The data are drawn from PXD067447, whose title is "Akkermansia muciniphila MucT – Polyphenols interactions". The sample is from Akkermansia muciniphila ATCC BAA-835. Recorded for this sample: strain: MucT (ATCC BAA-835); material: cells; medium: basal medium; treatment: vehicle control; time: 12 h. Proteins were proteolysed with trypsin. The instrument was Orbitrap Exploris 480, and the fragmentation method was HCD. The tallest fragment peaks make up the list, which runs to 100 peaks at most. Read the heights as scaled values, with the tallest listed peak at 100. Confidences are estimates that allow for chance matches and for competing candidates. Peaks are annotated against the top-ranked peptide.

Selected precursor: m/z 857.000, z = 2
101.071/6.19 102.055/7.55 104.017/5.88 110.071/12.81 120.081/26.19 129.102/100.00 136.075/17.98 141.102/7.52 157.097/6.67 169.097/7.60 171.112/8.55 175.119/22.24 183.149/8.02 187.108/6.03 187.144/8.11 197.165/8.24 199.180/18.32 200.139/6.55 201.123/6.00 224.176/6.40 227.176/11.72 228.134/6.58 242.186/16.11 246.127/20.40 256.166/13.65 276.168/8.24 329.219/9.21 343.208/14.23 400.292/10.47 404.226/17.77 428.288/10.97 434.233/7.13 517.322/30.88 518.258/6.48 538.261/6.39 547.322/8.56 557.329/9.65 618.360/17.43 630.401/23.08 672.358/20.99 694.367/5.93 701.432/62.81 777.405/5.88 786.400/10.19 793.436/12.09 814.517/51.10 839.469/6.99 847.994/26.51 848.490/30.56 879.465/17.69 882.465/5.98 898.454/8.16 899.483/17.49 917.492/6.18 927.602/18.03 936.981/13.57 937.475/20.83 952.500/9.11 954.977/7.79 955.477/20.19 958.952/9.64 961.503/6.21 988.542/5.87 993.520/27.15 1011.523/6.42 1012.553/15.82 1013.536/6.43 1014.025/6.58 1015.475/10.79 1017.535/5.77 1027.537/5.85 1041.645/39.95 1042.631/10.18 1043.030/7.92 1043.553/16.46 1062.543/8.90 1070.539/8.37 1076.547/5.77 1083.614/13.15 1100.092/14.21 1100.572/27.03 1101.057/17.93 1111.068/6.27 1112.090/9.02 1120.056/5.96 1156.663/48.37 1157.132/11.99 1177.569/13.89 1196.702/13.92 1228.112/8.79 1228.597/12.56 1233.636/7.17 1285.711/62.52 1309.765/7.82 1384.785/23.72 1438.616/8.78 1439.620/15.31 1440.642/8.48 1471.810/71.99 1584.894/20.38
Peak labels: Imm-Q 101.071, Imm-E 102.055, SV-H2O internal 169.097, y1 175.119, SV internal 187.108, LL-CO internal 199.180, NL-CO internal 200.139, LS internal 201.123, b2-H2O 224.176, LL internal 227.176, NL internal 228.134, b2 242.186, y2 276.168, b3 329.219, a4 400.292, y3 404.226, b4 428.288, b5 557.329, y5 630.401, b6 672.358, y6 701.432, b7 786.400, y7 814.517, precursor-H2O++ 847.994, precursor-NH3++ 848.490, b8-NH3 882.465, b8 899.483, y8 927.602, y9 1041.645, b10 1083.614, y10 1156.663, b11 1196.702, y11 1285.711, b12 1309.765, y12 1384.785, y13 1471.810, y14 1584.894
Best candidate: KLSVEDNLLAILQTR
Confidence: secure
PTMs: none
Share of listed intensity explained: 49%
Bonds covered: 14 of 14
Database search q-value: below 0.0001
Protein: ABC transporter related (Amuc_0679, B2UPY1)
Protein positions: 98-112
Taxon: Akkermansia muciniphila
Order taken from the database: none